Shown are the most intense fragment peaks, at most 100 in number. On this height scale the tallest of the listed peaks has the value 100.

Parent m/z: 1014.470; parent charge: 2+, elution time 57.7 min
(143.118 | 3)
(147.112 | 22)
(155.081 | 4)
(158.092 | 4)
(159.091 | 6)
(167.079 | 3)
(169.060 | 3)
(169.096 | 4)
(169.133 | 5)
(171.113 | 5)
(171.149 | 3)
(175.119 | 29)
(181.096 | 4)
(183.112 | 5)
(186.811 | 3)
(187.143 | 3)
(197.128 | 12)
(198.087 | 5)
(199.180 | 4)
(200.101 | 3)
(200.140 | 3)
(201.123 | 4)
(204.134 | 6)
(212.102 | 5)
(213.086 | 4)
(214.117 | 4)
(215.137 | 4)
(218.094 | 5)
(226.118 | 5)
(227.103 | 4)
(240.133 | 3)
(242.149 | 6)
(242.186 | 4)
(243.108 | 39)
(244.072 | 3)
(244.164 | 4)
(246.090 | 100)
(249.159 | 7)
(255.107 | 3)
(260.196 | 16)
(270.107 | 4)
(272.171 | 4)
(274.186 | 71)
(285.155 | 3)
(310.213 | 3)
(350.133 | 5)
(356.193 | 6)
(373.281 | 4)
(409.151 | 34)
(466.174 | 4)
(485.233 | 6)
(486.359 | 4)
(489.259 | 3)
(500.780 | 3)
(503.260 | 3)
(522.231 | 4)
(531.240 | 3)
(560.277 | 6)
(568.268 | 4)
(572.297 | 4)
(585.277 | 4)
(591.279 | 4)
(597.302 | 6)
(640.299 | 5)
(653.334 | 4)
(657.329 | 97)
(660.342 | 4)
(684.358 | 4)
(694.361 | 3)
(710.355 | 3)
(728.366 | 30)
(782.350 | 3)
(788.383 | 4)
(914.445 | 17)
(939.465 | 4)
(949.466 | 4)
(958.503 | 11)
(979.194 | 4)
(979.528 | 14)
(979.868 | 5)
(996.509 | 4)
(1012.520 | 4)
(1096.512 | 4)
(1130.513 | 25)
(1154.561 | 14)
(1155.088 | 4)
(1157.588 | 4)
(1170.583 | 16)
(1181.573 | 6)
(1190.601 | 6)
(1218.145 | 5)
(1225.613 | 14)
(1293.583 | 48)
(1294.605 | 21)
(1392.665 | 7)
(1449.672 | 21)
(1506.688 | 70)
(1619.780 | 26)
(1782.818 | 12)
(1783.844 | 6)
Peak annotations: y_1 +R at 175.119, y_2 +V at 274.186, y_5 +GGD at 503.260, y_6 +G at 560.277, y_7 +P at 657.329, y_8 +A at 728.366, y_9 +W at 914.445, y_11 +DT at 1130.513, y_12 +Y at 1293.583, y_14 +GV at 1449.672, y_15 +G at 1506.688, y_16 +I at 1619.780, b_2 +(+43.01)-AM at 246.090, b_3 +Y at 409.151, b_4 +I at 522.231, y_1-NH3 at 158.092, y_7-NH3 at 640.299, y_8-H2O at 710.355, a_2 at 218.094, internal-IG-CO at 143.118, internal-PG at 155.081, internal-AP at 169.096, internal-IG at 171.113, internal-PGG at 212.102, internal-GGV at 214.117, internal-APG at 226.118, imm W at 159.091
Candidates, best first:
1. (+43.01)-AMYIGGVYDTWAPGGGDVR, 0.80
Measured neutral mass: 2026.925 Da

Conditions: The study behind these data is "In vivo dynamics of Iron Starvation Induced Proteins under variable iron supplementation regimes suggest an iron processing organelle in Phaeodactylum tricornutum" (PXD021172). Species of origin: Phaeodactylum tricornutum. Experimental condition: material: cells. Proteins were cut into peptides with trypsin. Spectra were acquired on Q Exactive Plus.